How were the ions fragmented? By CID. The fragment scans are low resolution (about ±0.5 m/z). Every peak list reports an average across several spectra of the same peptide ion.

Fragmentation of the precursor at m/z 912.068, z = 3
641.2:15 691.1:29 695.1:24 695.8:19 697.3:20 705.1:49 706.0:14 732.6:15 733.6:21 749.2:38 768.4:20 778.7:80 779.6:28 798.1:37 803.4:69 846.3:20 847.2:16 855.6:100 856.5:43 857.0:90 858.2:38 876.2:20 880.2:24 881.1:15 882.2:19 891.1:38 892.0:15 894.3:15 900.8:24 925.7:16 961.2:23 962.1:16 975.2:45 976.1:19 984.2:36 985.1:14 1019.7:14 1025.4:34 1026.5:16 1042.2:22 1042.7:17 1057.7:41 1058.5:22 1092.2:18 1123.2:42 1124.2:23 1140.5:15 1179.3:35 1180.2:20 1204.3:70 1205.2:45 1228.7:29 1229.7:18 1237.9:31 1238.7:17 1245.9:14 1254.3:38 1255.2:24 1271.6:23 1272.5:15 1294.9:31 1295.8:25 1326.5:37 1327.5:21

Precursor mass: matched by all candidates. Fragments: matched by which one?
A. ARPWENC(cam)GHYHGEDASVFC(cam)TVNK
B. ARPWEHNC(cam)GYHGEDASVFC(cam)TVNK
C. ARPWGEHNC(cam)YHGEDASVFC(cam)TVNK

C, i.e. ARPWGEHNC(cam)YHGEDASVFC(cam)TVNK. Ion matches (b and y): 18 for A, 17 for B and 20 for C.

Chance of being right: 99%
Fragment matches: 697.3: b_6, 705.1: b_11²⁺, 732.6: y_13²⁺, 733.6: b_12²⁺, 768.4: y_6, 798.1: b_13²⁺, 855.6: b_14²⁺, 891.1: b_15²⁺, 984.2: b_17²⁺, 1019.7: y_17²⁺, 1025.4: y_9, 1026.5: y_9 iso1, 1057.7: b_18²⁺, 1140.5: y_10, 1228.7: b_21-H2O²⁺, 1237.9: b_21²⁺, 1254.3: y_21²⁺, 1271.6: b_10, 1272.5: b_10 iso1, 1294.9: b_22²⁺, 1326.5: y_12, 1327.5: y_12 iso1